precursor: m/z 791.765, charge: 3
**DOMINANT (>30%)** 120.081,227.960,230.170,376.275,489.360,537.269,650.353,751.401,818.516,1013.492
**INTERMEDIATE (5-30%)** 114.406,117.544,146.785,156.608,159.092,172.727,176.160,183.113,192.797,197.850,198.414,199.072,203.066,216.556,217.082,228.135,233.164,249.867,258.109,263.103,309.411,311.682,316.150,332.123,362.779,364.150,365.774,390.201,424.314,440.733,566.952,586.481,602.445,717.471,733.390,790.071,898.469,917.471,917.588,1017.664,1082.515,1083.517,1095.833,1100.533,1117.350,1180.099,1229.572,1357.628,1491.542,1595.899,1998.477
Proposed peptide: [+229.1629]-C[+57.0215]FITFDSEQVVTDLLK[+229.1629] [very strong]
Modified residues: a TMT 6/10/11-plex tag on the N-terminus, carbamidomethylation on C1 and a TMT 6/10/11-plex tag on K16
Formula: C102[13C]8H175N21[15N]2O32S
Calculated monoisotopic mass: 2372.2703 Da
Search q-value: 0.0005
Source protein: RNA-binding protein squid (sqd, Q08473)
Residues: 180-195
Precursor neutral mass: 2372.273 Da
Fragment assignments: 120.081 -> immonium F | 199.072 -> internal SE-H2O | 203.066 -> internal DS | 217.082 -> internal SE | 228.135 -> internal QV | 230.170 -> tag ion | 258.109 -> internal EQ | 263.103 -> internal FD | 316.150 -> internal VTD | 364.150 -> internal TFD | 376.275 -> y1 | 390.201 -> b1 | 489.360 -> y2 | 537.269 -> b2 | 602.445 -> y3 | 650.353 -> b3 | 717.471 -> y4 | 733.390 -> b4-H2O | 751.401 -> b4 | 818.516 -> y5 | 898.469 -> b5 | 917.588 -> y6 | 1013.492 -> b6 | 1082.515 -> b7-H2O | 1083.517 -> b7-H2O isotope | 1100.533 -> b7 | 1229.572 -> b8 | 1357.628 -> b9

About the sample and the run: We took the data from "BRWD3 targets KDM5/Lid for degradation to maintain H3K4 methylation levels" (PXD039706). organism=Drosophila melanogaster. Protease used: trypsin. Instrument: Orbitrap Fusion, HCD.